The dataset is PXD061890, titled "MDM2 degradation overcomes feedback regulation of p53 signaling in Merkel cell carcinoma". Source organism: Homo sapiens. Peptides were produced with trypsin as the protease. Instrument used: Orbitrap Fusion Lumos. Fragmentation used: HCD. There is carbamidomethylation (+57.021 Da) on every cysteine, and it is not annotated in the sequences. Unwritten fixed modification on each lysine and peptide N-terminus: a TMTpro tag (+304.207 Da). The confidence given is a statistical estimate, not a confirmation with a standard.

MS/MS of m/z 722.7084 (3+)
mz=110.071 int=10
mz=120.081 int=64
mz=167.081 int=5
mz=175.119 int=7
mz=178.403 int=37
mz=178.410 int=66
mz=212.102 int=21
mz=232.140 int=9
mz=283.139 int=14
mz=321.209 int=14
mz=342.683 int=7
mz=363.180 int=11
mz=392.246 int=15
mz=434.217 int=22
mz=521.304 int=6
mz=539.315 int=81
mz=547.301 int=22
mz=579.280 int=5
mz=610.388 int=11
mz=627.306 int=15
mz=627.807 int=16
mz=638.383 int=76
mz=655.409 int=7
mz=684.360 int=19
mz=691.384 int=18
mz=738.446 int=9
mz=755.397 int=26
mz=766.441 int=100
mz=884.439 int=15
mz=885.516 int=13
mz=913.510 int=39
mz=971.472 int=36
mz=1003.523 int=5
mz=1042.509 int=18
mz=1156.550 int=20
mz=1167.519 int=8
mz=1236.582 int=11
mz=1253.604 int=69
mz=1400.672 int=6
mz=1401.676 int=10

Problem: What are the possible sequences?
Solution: SFVQFPNASEAHLAMGR (99%)

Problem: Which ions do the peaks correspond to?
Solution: 110.071 = imm. H; 120.081 = imm. F; 175.119 = y1; 212.102 = PN internal; 232.140 = y2; 283.139 = PNA internal; 342.683 = y6 2+; 363.180 = y3; 392.246 = b1; 434.217 = y4; 521.304 = b2-H2O; 539.315 = b2; 547.301 = y5; 610.388 = a3; 627.306 = y12 2+; 627.807 = y12 2+ M+1; 638.383 = b3; 684.360 = y6; 738.446 = a4; 755.397 = y7; 766.441 = b4; 884.439 = y8; 885.516 = a5; 913.510 = b5; 971.472 = y9; 1042.509 = y10; 1156.550 = y11; 1236.582 = y12-NH3; 1253.604 = y12; 1400.672 = y13; 1401.676 = y13 M+1